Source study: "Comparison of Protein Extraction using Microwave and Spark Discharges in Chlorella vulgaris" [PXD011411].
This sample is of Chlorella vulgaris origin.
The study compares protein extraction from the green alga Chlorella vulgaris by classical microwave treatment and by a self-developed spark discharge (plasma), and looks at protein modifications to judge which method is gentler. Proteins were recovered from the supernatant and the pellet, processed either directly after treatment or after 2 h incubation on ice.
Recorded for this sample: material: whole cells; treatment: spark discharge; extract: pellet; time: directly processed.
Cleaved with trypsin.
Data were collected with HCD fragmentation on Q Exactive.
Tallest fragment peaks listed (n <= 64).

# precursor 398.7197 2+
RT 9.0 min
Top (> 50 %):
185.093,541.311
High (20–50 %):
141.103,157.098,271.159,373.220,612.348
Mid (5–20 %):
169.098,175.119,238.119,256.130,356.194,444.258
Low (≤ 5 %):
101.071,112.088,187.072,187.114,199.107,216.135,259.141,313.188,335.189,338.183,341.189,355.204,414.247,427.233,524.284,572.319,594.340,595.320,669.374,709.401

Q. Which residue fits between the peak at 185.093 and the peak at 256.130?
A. The interval measures 71.037 and matches alanine (A), residue mass 71.037.

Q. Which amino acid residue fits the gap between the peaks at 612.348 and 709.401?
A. The gap equals 97.053 and corresponds to proline (P), which has a residue mass of 97.053.

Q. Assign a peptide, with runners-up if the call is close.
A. SPAPAPTR [99%]

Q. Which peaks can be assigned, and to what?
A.
* 541.311 = y5
* 185.093 = b2
* 157.098 = a2
* 612.348 = y6
* 141.103 = int. PA-CO
* 373.220 = y3
* 271.159 = y5++
* 169.098 = int. PA
* 256.130 = b3
* 444.258 = y4
* 356.194 = y3-NH3
* 175.119 = y1
* 238.119 = b3-H2O
* 524.284 = y5-NH3
* 595.320 = y6-NH3
* 427.233 = y4-NH3
* 355.204 = y7++
* 199.107 = int. PT
* 709.401 = y7
* 259.141 = y2-NH3
* 594.340 = y6-H2O
* 112.088 = R-NH3 immonium

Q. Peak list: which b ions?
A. b2 and b3.

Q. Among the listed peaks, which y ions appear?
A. y1, y3, y4, y5, y6 and y7.

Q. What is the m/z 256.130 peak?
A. The m/z 256.130 peak is b3, meaning the first 3 residues (SPA), charge 1+.